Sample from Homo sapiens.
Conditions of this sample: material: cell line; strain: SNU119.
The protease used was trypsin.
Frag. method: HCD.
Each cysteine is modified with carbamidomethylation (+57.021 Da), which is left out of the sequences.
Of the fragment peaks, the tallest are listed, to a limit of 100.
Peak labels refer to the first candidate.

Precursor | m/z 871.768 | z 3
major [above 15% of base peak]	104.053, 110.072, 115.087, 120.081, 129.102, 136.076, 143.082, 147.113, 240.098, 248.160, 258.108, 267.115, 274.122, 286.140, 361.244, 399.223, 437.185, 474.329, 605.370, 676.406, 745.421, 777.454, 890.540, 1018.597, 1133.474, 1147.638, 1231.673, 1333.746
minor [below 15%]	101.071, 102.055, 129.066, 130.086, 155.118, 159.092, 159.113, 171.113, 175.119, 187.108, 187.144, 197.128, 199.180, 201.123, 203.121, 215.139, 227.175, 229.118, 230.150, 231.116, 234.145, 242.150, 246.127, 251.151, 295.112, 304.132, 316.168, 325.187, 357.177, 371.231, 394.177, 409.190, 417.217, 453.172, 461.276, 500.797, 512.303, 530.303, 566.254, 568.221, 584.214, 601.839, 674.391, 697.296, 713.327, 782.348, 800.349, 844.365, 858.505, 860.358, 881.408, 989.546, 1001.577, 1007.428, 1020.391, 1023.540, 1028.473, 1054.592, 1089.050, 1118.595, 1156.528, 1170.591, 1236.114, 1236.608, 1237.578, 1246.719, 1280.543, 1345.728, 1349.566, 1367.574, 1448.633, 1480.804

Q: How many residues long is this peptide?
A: Residue count: 22.

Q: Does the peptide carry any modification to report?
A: Affirmative: carbamylation on the N-terminus.

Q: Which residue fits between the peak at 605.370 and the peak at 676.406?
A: The spacing comes out at 71.036. That corresponds to alanine (A), residue mass 71.037.

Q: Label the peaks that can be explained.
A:
147.113 → y1
248.160 → y2
361.244 → y3
474.329 → y4
605.370 → y5
676.406 → y6
777.454 → y7
890.540 → y8
1018.597 → y9
1147.638 → y10
1246.719 → y11
1333.746 → y12
1480.804 → y13
1023.540 → y18^2+
1089.050 → y19^2+
1170.591 → y20^2+
1236.114 → y21^2+
143.082 → b1
274.122 → b2
437.185 → b3
568.221 → b4
1020.391 → b8
1133.474 → b9
1280.543 → b10
1367.574 → b11
129.102 → y1-18
130.086 → y1-17
230.150 → y2-18
1001.577 → y9-17
500.797 → y9-18^2+
1349.566 → b11-18
1448.633 → b12-18
115.087 → a1
246.127 → a2
409.190 → a3
159.113 → internal SV-28
187.108 → internal SV
187.144 → internal IT-28
197.128 → internal IT-18
199.180 → internal LL-28
201.123 → internal VE-28
215.139 → internal IT
227.175 → internal LL
229.118 → internal VE
240.098 → internal EQ-18
242.150 → internal QI
251.151 → internal HL
258.108 → internal EQ
267.115 → internal MY-28
295.112 → internal MY
304.132 → internal TAM
316.168 → internal AML
357.177 → internal VEQ
417.217 → internal ITAM
453.172 → internal GEEH
101.071 → immonium Q
102.055 → immonium E
104.053 → immonium M
110.072 → immonium H
120.081 → immonium F
136.076 → immonium Y
1236.608 → y21^2+ isotope

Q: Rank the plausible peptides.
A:
  (+43.01)-VMYMGEEHLFSVEQITAMLLTK, probability 99%

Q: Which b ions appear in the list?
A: b1, b2, b3, b4, b8, b9, b10 and b11.

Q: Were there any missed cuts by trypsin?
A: There are none.

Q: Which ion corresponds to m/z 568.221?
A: Identity of m/z 568.221: b4 - the first 4 residues (VMYM), charge 1+.